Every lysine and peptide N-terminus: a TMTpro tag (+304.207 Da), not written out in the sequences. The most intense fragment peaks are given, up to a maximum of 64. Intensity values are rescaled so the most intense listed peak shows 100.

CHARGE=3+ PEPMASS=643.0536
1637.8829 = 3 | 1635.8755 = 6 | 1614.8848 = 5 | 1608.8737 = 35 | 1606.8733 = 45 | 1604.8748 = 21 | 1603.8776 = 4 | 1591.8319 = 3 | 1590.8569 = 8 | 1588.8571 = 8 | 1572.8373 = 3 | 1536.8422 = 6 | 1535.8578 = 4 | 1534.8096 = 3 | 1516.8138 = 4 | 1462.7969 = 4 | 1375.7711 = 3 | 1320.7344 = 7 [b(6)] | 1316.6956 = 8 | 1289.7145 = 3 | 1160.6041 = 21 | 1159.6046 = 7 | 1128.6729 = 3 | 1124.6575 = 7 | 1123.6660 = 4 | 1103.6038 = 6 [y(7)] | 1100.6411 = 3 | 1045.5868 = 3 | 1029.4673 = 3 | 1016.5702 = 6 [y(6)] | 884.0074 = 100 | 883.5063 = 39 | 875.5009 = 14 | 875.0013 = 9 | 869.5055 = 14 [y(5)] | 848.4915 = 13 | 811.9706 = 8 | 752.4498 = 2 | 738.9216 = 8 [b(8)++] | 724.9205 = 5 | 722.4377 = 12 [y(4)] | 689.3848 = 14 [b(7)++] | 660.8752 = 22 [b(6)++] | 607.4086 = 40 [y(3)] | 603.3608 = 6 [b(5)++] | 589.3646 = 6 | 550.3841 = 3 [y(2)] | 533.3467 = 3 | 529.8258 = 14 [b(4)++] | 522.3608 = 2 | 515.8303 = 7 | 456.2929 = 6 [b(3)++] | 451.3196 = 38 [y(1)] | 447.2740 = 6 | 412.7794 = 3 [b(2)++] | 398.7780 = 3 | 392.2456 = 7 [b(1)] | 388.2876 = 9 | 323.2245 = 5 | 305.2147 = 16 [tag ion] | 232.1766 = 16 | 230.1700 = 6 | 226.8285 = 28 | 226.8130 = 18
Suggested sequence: SKSFFDGVK
Est. probability: 99%
Competing matches: none in contention
Mods: only the fixed ones
Elemental formula: C71[13C]21H146N14[15N]6O23
Calculated mass: 1926.1396 Da
Precursor mass error: -0.3 ppm
Share of listed intensity explained: 30%
Bond coverage: 8 of 8
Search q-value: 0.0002
Observed mass: 1926.139 Da
Order taken from the database: none

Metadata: The protein sample was treated with trypsin for digestion. The mass spectrometer used for acquisition was Orbitrap Fusion Lumos.